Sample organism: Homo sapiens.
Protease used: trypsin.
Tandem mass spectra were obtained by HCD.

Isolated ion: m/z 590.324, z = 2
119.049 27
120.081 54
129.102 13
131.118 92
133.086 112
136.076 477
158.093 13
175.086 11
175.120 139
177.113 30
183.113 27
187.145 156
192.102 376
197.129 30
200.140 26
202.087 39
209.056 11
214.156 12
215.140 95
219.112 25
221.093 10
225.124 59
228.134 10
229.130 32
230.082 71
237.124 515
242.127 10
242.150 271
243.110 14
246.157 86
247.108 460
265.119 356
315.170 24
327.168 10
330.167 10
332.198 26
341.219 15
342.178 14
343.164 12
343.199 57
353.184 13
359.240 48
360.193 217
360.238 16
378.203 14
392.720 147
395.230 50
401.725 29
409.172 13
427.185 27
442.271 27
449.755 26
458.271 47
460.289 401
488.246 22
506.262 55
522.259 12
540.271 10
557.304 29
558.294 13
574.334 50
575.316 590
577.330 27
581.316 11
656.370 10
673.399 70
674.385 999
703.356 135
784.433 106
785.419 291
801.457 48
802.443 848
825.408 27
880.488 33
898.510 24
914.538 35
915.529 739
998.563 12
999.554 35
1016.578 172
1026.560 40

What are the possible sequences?
YTLQVN[+0.9840]TIAR (prob. 0.99)

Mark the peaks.
136.076 -> Y immonium, 158.093 -> y1-NH3, 175.120 -> y1, 187.145 -> TL-CO internal, 197.129 -> TL-H2O internal, 200.140 -> QV-CO internal, 214.156 -> LQ-CO internal, 215.140 -> TL internal, 228.134 -> QV internal, 229.130 -> y2-NH3, 237.124 -> a2, 242.150 -> LQ internal, 246.157 -> y2, 247.108 -> b2-H2O, 265.119 -> b2, 330.167 -> N[+0.9840]TI internal, 341.219 -> LQV internal, 343.164 -> QVN[+0.9840] internal, 343.199 -> TLQ internal, 359.240 -> y3, 360.193 -> b3-H2O, 378.203 -> b3, 392.720 -> y7-H2O++, 401.725 -> y7++, 449.755 -> y8-NH3++, 458.271 -> y8++, 460.289 -> y4, 506.262 -> b4, 557.304 -> y5-H2O, 558.294 -> y5-NH3, 575.316 -> y5, 581.316 -> precursor-H2O++, 656.370 -> y6-H2O, 674.385 -> y6, 784.433 -> y7-H2O, 785.419 -> y7-NH3, 802.443 -> y7, 898.510 -> y8-NH3, 915.529 -> y8, 998.563 -> y9-H2O, 999.554 -> y9-NH3, 1016.578 -> y9

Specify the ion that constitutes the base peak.
The ion at m/z 674.385 is y6, corresponding to the last 6 residues (VNTIAR), charge 1+.

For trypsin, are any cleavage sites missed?
None.

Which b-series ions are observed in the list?
b2, b3 and b4.

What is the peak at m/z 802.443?
m/z 802.443 is assigned as y7, that is, the last 7 residues (QVNTIAR), charge 1+.